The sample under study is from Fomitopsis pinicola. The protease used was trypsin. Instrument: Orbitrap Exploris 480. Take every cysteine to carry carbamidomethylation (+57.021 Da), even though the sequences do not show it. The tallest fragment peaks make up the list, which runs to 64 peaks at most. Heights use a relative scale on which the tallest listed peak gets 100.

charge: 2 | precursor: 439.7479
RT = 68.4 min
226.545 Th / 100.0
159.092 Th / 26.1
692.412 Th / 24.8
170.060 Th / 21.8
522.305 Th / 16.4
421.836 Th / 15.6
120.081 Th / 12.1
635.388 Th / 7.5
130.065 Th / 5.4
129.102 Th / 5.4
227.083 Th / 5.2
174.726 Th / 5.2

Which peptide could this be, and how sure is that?
WGLTFVR (99%)

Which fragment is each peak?
522.305 y4, 635.388 y5, 692.412 y6, 120.081 imm F, 159.092 imm W